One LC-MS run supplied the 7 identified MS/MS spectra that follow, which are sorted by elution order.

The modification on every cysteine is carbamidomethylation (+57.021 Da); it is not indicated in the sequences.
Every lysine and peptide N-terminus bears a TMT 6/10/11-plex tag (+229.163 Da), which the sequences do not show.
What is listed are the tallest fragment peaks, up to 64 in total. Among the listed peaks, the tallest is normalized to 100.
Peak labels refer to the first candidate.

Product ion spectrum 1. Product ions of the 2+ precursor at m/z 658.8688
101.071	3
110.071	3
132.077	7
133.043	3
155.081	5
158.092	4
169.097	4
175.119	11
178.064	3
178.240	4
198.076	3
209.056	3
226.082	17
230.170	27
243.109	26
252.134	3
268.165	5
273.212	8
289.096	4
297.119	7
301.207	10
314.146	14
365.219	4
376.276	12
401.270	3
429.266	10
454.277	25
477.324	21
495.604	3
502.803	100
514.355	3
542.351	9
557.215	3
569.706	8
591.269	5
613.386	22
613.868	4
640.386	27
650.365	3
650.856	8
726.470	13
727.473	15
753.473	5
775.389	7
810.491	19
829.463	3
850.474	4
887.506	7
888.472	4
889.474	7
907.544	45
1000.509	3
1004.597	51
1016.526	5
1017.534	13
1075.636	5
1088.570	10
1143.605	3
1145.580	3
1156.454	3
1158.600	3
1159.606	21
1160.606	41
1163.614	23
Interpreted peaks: 175.119 y1, 591.269 y4, 775.389 y6, 888.472 y7, 1016.526 y8, 301.207 b1, 429.266 b2, 542.351 b3, 613.386 b4, 726.470 b5, 158.092 y1-NH3, 273.212 a1, 401.270 a2, 514.355 a3, 101.071 Q immonium, 133.043 C(cam) immonium, 230.170 intact tag
Call: AQLAICQQR (prob. 99%)

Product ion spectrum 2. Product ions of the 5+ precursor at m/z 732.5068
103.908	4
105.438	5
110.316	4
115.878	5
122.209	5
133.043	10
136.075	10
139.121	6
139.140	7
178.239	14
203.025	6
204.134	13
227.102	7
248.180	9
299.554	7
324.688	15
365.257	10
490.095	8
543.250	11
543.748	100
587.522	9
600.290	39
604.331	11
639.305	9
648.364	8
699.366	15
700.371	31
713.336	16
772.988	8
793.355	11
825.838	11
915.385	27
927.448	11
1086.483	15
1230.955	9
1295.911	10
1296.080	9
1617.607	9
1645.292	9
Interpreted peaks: 648.364 b3, 324.688 b3++, 1086.483 b6, 543.748 b6++, 600.290 b7++, 713.336 b9++, 793.355 b10++, 915.385 b12++, 227.102 int PE, 133.043 C(cam) immonium, 136.075 Y immonium
Call: RFDYCDIPECEDECMHCSGENYEGK (prob. 90%)

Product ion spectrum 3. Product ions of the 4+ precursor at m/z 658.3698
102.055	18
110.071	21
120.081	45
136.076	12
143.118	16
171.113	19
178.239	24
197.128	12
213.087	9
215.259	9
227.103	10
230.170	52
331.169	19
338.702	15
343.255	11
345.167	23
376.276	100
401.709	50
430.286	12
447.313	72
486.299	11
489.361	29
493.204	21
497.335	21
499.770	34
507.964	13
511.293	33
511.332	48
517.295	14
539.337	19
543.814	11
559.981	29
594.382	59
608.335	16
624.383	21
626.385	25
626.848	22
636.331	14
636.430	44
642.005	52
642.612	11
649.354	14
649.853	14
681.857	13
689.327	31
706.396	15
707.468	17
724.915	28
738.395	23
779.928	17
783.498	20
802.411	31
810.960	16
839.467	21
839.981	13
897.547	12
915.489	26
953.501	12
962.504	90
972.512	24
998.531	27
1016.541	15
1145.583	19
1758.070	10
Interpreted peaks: 376.276 y1, 447.313 y2, 594.382 y3, 707.468 y4, 343.255 b1, 430.286 b2, 511.332 b5++, 624.383 b7++, 724.915 b9++, 517.295 b10+++, 810.960 b11++, 839.467 b12++, 559.981 b12+++, 962.504 b14++, 642.005 b14+++, 953.501 b14-H2O++, 227.103 int PE, 102.055 E immonium, 110.071 H immonium, 120.081 F immonium, 230.170 intact tag
Call: LSPKHPESNTAGMDIFAK (prob. 99%)

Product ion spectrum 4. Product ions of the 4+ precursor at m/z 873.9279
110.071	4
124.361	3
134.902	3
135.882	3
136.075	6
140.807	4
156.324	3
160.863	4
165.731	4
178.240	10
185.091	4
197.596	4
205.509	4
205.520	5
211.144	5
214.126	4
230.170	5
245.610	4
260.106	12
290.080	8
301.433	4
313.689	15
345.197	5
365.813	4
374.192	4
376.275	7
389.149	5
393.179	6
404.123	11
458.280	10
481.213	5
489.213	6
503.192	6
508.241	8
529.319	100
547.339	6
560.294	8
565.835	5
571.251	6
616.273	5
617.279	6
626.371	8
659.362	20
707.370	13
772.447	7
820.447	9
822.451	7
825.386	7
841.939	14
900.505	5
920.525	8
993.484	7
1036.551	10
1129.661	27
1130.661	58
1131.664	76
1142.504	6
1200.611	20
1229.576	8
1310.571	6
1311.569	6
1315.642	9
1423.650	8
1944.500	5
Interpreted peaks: 560.294 y4, 659.362 y5, 772.447 y6, 900.505 y7, 1200.611 y10, 1315.642 y11, 345.197 b1, 458.280 b2, 529.319 b3, 626.371 b4, 1036.551 b8, 508.241 int PPPSE, 110.071 H immonium, 230.170 intact tag
Call: DLAPPPSEPSESFQEHTVDGENQIVFTHR (prob. 90%)

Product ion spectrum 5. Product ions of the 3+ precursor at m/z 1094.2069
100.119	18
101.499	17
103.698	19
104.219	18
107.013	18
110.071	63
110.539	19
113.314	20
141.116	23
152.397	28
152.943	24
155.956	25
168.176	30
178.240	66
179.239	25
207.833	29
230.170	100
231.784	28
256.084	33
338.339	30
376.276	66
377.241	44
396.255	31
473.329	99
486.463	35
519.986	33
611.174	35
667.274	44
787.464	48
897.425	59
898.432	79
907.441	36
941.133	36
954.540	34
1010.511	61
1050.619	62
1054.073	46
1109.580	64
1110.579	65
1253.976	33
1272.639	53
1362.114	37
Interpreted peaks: 376.276 y1, 377.241 b1, 897.425 b6, 1010.511 b7, 1109.580 b8, 1272.639 b9, 110.071 H immonium, 230.170 intact tag, 1110.579 b8 isotope
Call: FAGNYDLVYLHCEVYLCDTVNEK (prob. 90%)

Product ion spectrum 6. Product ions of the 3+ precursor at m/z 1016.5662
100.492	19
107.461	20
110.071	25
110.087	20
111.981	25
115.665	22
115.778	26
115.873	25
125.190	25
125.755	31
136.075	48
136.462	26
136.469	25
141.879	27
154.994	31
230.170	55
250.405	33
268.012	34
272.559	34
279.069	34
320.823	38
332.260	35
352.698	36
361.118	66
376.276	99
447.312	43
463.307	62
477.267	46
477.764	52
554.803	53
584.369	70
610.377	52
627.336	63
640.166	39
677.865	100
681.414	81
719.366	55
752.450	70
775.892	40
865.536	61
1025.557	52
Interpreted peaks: 376.276 y1, 463.307 y2, 610.377 y3, 681.414 y4, 752.450 y5, 865.536 y6, 477.267 b7++, 627.336 b10++, 677.865 b11++, 110.071 H immonium, 230.170 intact tag, 477.764 b7++ isotope
Call: GIHSTIDATQTPDVVFASILAAFSK (prob. 90%)

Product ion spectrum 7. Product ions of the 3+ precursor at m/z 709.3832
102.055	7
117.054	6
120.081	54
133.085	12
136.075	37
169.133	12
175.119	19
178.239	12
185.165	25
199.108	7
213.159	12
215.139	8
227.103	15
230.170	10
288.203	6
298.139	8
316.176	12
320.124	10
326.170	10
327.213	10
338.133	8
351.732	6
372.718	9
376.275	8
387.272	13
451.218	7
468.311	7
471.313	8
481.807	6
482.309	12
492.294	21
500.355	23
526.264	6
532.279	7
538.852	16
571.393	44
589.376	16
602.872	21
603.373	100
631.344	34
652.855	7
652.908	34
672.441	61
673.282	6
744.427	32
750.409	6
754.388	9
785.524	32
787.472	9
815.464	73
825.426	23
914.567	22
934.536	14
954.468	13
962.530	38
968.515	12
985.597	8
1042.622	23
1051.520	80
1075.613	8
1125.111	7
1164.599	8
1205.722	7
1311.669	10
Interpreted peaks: 175.119 y1, 492.294 y4, 754.388 y6, 825.426 y7, 954.468 y8, 1051.520 y9, 526.264 y9++, 1164.599 y10, 1311.669 y11, 471.313 b3, 631.344 b4, 744.427 b5, 815.464 b6, 962.530 b7, 1075.613 b8, 327.213 y3-H2O, 787.472 a6, 934.536 a7, 298.139 int PEA, 102.055 E immonium, 120.081 F immonium, 230.170 intact tag
Call: LGACLAFLPEAFDFVAR (prob. 99%)

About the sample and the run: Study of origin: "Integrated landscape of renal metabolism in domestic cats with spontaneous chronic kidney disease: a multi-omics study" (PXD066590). Sample organism: Felis catus. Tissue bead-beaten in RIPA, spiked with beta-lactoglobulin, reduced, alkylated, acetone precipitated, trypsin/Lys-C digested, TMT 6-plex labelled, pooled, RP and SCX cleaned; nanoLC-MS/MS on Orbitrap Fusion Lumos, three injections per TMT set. Sample conditions: material: kidney medulla. Digestion was done with trypsin. MS instrument: Orbitrap Fusion Lumos.